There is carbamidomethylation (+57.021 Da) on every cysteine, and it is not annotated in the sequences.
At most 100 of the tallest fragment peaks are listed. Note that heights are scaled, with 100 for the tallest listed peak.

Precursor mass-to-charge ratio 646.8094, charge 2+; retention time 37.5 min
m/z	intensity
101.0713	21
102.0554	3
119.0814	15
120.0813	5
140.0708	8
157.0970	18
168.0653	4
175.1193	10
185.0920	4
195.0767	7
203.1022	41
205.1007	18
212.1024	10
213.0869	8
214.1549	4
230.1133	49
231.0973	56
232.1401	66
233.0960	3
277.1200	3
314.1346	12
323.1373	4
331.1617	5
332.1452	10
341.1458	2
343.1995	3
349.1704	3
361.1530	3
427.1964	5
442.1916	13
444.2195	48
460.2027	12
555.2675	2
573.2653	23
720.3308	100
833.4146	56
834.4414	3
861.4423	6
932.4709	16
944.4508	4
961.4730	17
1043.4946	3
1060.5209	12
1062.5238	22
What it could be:
  TETQIFEPDGR, probability 0.99
PTMs: none | Mass error: -0.2 ppm | Precursor neutral mass: 1291.604 Da | Order not fixed by the main ion series: T1-E2, P8-D9
Fragment annotation:
ion	m/z
immonium Q	101.0713
immonium E	102.0554
immonium F	120.0813
y1	175.1193
a2	203.1022
internal TQ-H2O	212.1024
b2-H2O	213.0869
internal TQ	230.1133
b2	231.0973
y2	232.1401
internal FE	277.1200
b3-H2O	314.1346
b3	332.1452
internal TQI	343.1995
y4-NH3	427.1964
b4-H2O	442.1916
y4	444.2195
b4	460.2027
y5	573.2653
y6	720.3308
y7	833.4146
y8-NH3	944.4508
y8	961.4730
y9	1062.5238

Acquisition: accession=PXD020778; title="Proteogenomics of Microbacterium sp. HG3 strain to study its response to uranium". The origin of the sample is Microbacterium sp. Sample conditions: strain: HG3. Proteolytic enzyme: trypsin. The mass spectrometer was Q Exactive HF.